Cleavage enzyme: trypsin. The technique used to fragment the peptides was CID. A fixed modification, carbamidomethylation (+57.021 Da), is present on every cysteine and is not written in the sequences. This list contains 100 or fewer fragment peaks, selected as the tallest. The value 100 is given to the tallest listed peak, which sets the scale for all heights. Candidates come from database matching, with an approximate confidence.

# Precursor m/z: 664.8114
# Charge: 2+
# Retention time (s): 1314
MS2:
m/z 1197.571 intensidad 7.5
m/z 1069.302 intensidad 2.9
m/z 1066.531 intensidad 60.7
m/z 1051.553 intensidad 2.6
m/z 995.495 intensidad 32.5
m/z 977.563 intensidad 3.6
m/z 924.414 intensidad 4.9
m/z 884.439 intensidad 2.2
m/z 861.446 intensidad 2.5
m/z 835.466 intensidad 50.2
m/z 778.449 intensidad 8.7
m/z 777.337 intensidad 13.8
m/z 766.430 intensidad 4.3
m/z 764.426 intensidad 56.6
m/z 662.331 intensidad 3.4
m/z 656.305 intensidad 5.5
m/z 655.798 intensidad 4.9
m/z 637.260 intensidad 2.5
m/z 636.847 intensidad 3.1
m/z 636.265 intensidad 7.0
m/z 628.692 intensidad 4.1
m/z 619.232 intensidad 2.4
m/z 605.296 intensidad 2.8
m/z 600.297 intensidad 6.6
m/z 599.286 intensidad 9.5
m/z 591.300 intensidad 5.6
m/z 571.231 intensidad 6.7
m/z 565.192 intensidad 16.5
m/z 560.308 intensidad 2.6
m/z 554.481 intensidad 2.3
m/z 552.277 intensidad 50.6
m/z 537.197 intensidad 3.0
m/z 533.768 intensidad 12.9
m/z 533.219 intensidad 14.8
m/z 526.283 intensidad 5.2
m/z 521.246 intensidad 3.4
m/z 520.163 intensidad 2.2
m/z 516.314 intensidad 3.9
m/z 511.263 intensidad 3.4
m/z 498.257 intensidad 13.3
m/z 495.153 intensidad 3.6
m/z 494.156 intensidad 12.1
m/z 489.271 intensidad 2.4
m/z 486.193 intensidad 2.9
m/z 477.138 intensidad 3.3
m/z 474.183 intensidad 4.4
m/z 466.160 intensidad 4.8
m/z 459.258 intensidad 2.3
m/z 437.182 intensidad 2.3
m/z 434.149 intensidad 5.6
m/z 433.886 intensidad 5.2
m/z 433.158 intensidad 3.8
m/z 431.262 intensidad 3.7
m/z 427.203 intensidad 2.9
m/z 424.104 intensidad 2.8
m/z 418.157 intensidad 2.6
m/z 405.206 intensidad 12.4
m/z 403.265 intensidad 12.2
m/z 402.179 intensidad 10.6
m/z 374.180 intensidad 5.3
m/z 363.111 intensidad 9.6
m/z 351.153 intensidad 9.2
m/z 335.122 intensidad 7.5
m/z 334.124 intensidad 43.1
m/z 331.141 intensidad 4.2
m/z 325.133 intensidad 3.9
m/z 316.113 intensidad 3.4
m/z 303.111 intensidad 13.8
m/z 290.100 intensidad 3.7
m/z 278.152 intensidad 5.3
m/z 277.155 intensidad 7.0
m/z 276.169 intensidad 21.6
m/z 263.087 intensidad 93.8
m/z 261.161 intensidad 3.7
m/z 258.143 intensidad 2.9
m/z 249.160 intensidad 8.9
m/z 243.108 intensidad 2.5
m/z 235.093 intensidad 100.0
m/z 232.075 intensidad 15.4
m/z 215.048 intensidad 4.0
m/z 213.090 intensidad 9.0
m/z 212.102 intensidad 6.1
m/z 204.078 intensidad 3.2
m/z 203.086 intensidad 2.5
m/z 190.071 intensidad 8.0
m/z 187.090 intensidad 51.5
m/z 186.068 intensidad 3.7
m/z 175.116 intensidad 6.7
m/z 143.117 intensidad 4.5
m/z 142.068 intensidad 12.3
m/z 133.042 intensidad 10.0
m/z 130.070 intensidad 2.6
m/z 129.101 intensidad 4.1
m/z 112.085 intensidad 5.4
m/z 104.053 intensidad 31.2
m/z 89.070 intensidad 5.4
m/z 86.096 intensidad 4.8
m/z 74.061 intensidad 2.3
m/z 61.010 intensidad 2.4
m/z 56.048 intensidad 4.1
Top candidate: MMACAVIFETR, 99%
Elemental formula: C56H93N15O16S3; Precursor error: -0.3 ppm; Bonds covered: 9 of 10; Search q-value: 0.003
Matched peaks: 74.061: immonium T, 86.096: immonium L/I, 104.053: immonium M, 112.085: immonium R-NH3, 133.042: immonium C(cam), 175.116: y1, 203.086: internal MA, 204.078: internal AC-CO, 232.075: internal AC, 235.093: a2, 261.161: internal IF, 263.087: b2, 276.169: y2, 303.111: internal ACA, 316.113: b3-H2O, 331.141: internal CAV, 334.124: b3, 402.179: internal ACAV, 405.206: y3, 431.262: internal AVIF, 434.149: internal MACA, 466.160: a4, 489.271: internal VIFE, 494.156: b4, 498.257: y8^2, 533.768: y9^2, 537.197: a5, 552.277: y4, 565.192: b5, 599.286: y10^2, 655.798: prec-H2O^2, 656.305: prec-NH3^2, 764.426: y6, 777.337: b7, 835.466: y7, 924.414: b8, 995.495: y8, 1066.531: y9, 1197.571: y10